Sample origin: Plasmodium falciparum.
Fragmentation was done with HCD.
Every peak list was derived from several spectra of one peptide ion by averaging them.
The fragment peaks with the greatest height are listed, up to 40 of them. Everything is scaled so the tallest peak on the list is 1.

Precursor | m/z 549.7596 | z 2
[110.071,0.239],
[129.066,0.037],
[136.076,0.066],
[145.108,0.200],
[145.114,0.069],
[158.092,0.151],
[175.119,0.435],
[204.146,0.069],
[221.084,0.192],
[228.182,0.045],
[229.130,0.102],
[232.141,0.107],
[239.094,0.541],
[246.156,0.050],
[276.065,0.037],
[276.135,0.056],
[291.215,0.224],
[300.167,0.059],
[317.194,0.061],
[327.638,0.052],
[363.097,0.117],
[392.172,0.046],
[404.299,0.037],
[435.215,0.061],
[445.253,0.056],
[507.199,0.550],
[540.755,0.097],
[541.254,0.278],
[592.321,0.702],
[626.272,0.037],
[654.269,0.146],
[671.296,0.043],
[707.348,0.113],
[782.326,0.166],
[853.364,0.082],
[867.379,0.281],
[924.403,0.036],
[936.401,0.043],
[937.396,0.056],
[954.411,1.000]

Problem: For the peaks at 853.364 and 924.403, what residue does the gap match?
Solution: Between the peaks lies a gap of 71.039, matching alanine (A), for which the residue mass is 71.037.

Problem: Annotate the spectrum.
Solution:
y1 175.119
y2 246.156
y3 317.194
y4 445.253
y5 592.321
y6 707.348
y7 867.379
b1 232.141
b2 392.172
b3 507.199
b4 654.269
b5 782.326
b6 853.364
b7 924.403
y1-NH3 158.092
y2-NH3 229.130
y3-NH3 300.167
a1 204.146
a4 626.272
prec-H2O^2 540.755
int(C[+57.0215]D) 276.065
int(FQ) 276.135
cleaved tag 145.108

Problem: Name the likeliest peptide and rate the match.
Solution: [+144.1021]-SC[+57.0215]DFQAAR
Confidence in the match: 99%
Could also be: -

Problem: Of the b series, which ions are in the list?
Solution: b1, b2, b3, b4, b5, b6 and b7.

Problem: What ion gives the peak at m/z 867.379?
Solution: The ion at m/z 867.379 is y7, corresponding to the last 7 residues (CDFQAAR), charge 1+.

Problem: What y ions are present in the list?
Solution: y1, y2, y3, y4, y5, y6 and y7.